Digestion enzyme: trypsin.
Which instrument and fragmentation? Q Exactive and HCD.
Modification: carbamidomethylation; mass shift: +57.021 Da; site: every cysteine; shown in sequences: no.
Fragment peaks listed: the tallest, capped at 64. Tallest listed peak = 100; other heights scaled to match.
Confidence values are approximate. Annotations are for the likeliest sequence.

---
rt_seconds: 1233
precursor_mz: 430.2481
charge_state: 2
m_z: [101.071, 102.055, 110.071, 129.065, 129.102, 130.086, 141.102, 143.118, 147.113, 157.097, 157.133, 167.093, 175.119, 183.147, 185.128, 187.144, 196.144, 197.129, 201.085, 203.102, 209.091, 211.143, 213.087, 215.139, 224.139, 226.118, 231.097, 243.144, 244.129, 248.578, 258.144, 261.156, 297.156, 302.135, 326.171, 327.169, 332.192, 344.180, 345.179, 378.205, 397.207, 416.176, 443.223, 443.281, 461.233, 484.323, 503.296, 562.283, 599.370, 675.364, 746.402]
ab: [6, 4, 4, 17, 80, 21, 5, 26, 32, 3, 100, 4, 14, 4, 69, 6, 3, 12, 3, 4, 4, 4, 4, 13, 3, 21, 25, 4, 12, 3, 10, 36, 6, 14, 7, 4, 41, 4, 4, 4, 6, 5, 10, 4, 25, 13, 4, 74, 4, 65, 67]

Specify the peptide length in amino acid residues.
Length: 8 residues.

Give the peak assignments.
147.113 (y1 +K), 261.156 (y2 +N), 332.192 (y3 +A), 461.233 (y4 +E), 562.283 (y5 +T), 675.364 (y6 +I), 746.402 (y7 +A), 185.128 (b2 +IA), 129.102 (y1-H2O), 130.086 (y1-NH3), 243.144 (y2-H2O), 244.129 (y2-NH3), 443.223 (y4-H2O), 157.133 (a2), 187.144 (int. IT-CO), 197.129 (int. IT-H2O), 201.085 (int. EA), 203.102 (int. TE-CO), 213.087 (int. TE-H2O), 215.139 (int. IT), 231.097 (int. TE), 302.135 (int. TEA), 326.171 (int. ITE-H2O), 344.180 (int. ITE), 416.176 (int. TEAN), 102.055 (Imm-E)

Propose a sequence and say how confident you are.
IAITEANK
Estimated probability: 99%
Competing matches: none in contention